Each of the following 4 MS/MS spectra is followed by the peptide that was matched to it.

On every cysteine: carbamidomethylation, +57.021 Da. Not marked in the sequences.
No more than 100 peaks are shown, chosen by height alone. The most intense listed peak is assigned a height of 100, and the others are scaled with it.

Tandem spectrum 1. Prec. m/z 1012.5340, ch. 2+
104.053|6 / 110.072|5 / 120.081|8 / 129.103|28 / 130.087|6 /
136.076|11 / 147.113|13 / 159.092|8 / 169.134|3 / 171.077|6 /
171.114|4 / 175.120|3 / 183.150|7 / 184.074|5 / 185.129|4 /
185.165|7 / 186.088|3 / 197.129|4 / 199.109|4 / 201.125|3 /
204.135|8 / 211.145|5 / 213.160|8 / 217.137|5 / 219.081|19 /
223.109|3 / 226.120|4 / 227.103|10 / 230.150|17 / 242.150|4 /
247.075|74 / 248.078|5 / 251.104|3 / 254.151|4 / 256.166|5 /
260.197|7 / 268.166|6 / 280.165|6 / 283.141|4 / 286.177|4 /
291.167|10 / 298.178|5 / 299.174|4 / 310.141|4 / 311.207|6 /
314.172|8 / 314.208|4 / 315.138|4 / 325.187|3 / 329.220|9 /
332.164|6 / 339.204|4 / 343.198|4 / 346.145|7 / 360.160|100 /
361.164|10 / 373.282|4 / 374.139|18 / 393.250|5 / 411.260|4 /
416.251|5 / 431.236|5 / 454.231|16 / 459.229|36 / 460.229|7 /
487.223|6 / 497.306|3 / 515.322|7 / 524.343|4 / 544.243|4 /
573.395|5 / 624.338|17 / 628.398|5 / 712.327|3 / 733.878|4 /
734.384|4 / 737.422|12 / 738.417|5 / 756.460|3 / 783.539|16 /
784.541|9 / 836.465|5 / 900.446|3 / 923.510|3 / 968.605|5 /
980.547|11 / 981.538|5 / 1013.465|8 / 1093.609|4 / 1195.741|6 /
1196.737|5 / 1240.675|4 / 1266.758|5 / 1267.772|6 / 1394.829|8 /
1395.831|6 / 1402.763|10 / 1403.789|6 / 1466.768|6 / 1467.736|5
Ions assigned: 147.113 [y1 +K], 204.135 [y2 +G], 291.167 [y3 +S], 454.231 [y4 +Y], 624.338 [y6 +GI], 737.422 [y7 +I], 923.510 [y9 +SV], 980.547 [y10 +G], 1240.675 [y12 +M(ox)I], 1466.768 [y14 +PE], 733.878 [y14(2+)], 247.075 [b2 +DM], 360.160 [b3 +I], 459.229 [b4 +V], 129.103 [y1-H2O], 130.087 [y1-NH3], 1402.763 [y14-CH4SO], 219.081 [a2], 332.164 [a3], 431.236 [a4], 169.134 [VP-CO internal], 171.114 [IG internal], 185.165 [IV-CO internal], 197.129 [VP internal], 199.109 [PE-CO internal], 213.160 [IV internal], 223.109 [YS-CO internal], 227.103 [PE internal], 251.104 [YS internal], 374.139 [PEM(ox) internal], 487.223 [PEM(ox)I internal], 544.243 [PEM(ox)IG internal], 104.053 [imm. M], 136.076 [imm. Y], 248.078 [b2 isotope], 361.164 [b3 isotope], 460.229 [b4 isotope], 734.384 [y14(2+) isotope]
Rank 1: DMIVVPEM(ox)IGSVIGIYSGK
Posterior probability: 0.90
Matched intensity: 60%; Order not fixed by the main ion series: D1-M2, P6-E7, M8-I9, S11-V12, G14-I15

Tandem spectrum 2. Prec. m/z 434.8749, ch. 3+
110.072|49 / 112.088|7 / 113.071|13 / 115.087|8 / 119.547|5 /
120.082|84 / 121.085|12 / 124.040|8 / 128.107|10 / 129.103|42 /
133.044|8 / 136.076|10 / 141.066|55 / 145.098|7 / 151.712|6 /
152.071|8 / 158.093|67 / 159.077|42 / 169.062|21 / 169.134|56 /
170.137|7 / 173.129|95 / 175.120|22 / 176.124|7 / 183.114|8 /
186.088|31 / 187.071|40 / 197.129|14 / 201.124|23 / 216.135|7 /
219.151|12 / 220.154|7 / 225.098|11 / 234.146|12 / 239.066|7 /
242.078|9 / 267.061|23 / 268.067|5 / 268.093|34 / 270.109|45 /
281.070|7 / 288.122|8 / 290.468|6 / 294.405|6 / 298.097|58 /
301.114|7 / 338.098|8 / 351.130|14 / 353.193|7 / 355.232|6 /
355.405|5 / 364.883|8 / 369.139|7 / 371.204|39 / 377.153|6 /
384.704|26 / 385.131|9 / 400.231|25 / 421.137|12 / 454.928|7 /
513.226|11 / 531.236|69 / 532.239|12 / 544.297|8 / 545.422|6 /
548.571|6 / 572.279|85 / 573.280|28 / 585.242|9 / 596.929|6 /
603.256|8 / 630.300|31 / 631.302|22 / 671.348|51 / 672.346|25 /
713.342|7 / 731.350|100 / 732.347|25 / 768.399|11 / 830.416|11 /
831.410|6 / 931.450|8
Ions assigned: 234.146 [y2 +SK], 371.204 [y3 +H], 531.236 [y4 +C], 630.300 [y5 +V], 731.350 [y6 +T], 830.416 [y7 +V], 931.450 [y8 +T], 186.088 [b2 +NA], 301.114 [b3 +D], 129.103 [y1-H2O], 216.135 [y2-H2O], 353.193 [y3-H2O], 513.226 [y4-H2O], 713.342 [y6-H2O], 169.062 [b2-NH3], 158.093 [a2], 385.131 [CHS internal], 110.072 [imm. H], 133.044 [imm. C(cam)], 532.239 [y4 isotope], 631.302 [y5 isotope], 732.347 [y6 isotope]
Rank 1: NADATVTVCHSK
Posterior probability: 0.99
Matched intensity: 34%; Order not fixed by the main ion series: N1-A2, S11-K12

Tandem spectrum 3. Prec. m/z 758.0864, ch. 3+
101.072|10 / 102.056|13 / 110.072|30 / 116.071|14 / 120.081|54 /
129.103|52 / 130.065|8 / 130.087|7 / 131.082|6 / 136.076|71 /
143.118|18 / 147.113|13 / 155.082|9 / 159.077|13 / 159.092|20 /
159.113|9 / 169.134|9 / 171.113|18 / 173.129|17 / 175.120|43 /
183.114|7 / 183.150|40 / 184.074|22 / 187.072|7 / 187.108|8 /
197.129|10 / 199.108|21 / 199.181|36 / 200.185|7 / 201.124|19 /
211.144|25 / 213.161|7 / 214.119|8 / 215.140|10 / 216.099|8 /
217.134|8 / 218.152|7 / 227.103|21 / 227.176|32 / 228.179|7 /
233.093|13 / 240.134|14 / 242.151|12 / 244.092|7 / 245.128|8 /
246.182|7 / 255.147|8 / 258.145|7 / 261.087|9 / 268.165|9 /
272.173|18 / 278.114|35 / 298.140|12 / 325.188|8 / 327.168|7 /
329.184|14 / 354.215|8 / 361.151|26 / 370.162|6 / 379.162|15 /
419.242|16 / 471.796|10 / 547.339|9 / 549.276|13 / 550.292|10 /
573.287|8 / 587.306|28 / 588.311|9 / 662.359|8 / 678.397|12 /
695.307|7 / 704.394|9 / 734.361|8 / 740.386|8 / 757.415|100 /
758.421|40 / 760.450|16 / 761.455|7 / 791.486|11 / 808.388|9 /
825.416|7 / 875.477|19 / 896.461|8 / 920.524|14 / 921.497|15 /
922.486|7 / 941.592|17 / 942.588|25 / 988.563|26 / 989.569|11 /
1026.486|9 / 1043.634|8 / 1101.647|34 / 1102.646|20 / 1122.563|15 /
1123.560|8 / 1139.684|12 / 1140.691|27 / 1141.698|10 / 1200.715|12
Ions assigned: 175.120 [y1 +R], 272.173 [y2 +P], 419.242 [y3 +F], 547.339 [y4 +K], 760.450 [y6 +NV], 875.477 [y7 +D], 988.563 [y8 +L], 1101.647 [y9 +I], 1200.715 [y10 +V], 278.114 [b2 +YN], 379.162 [b3 +T], 255.147 [y2-NH3], 261.087 [b2-NH3], 361.151 [b3-H2O], 214.119 [VGG internal], 240.134 [TVG-H2O internal], 258.145 [TVG internal], 268.165 [GPL internal], 120.081 [imm. F], 136.076 [imm. Y], 761.455 [y6 isotope], 989.569 [y8 isotope], 1102.646 [y9 isotope]
Rank 1: YNTVGGVNGPLVILDNVKFPR
Posterior probability: 0.99
Matched intensity: 30%; Order not fixed by the main ion series: Y1-N2, V4-L11, N16-V17

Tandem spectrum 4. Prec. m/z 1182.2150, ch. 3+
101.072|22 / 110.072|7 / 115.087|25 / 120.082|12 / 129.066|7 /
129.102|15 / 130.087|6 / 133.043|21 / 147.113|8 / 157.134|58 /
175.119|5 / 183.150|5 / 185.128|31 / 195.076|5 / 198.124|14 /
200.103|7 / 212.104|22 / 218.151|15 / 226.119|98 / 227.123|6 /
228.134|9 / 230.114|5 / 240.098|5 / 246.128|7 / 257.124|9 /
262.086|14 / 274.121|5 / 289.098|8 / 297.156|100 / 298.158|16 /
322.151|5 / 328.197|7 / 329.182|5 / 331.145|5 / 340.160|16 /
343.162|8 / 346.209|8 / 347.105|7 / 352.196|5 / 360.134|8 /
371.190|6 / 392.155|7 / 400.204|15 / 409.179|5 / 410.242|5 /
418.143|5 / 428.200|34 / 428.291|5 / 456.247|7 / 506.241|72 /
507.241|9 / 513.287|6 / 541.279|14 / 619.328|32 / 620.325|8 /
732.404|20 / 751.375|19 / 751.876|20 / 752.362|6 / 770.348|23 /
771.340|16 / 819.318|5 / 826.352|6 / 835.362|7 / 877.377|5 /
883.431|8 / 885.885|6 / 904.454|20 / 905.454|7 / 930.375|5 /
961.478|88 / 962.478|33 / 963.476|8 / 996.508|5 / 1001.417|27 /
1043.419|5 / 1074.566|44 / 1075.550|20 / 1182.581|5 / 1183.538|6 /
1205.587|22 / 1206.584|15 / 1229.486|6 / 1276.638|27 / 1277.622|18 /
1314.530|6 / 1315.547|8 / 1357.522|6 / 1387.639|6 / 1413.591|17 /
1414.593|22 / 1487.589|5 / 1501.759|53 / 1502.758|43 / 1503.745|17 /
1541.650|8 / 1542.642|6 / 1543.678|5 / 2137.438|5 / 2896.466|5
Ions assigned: 147.113 [y1 +K], 218.151 [y2 +A], 346.209 [y3 +Q], 506.241 [y4 +C], 619.328 [y5 +I], 732.404 [y6 +I], 904.454 [y8 +GD], 961.478 [y9 +G], 1074.566 [y10 +L], 1205.587 [y11 +M], 1276.638 [y12 +A], 1501.759 [y14 +PQ], 751.375 [y14(2+)], 185.128 [b2 +AI], 371.190 [b4 +AD], 1001.417 [b9], 1314.530 [b12 +PSE], 1413.591 [b13 +V], 1541.650 [b14 +Q], 771.340 [b14(2+)], 835.362 [b15(2+) +Q], 885.885 [b16(2+) +T], 129.102 [y1-H2O], 130.087 [y1-NH3], 328.197 [y3-H2O], 329.182 [y3-NH3], 826.352 [b15-H2O(2+)], 877.377 [b16-NH3(2+)], 157.134 [a2], 198.124 [PQ-CO internal], 200.103 [QA internal], 212.104 [QT-H2O internal], 226.119 [PQ internal], 228.134 [VQ internal], 230.114 [QT internal], 246.128 [CI-CO internal], 257.124 [QQ internal], 262.086 [TC internal], 274.121 [CI internal], 289.098 [CQ internal], 297.156 [PQA internal], 322.151 [HPS internal], 331.145 [QAM internal], 343.162 [LGGD internal], 360.134 [CQA internal], 410.242 [IPQA internal], 541.279 [PQAML internal], 101.072 [imm. Q], 110.072 [imm. H], 120.082 [imm. F], 133.043 [imm. C(cam)], 227.123 [PQ internal isotope], 298.158 [PQA internal isotope], 507.241 [y4 isotope], 751.876 [y14(2+) isotope], 905.454 [y8 isotope], 962.478 [y9 isotope], 963.476 [y9 2nd isotope], 1206.584 [y11 isotope], 1414.593 [b13 isotope], 1502.758 [y14 isotope], 1542.642 [b14 isotope]
Rank 1: AIADCGFEHPSEVQQTCIPQAMLGGDIICQAK
Posterior probability: 0.99
Matched intensity: 78%; Order not fixed by the main ion series: A1-I2, A3-D4, C5-H9, P10-E12, C17-I18, P19-Q20, G25-D26

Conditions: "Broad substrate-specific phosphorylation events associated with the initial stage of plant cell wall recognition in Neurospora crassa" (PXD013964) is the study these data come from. Derived from Neurospora crassa. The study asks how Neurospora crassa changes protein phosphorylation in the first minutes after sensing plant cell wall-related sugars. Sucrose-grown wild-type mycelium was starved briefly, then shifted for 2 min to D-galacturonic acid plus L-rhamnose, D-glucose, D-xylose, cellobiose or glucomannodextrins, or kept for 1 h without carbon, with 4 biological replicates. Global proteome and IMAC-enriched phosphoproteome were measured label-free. Conditions of this sample: strain: FGSC 2489; genotype: wild type; medium: Vogel's salts, pre-grown on 2% sucrose; treatment: cellobiose; dose: 0.5%; time: 2 minute. Peptides were produced with trypsin as the protease. Measurements were performed with Q Exactive as the instrument.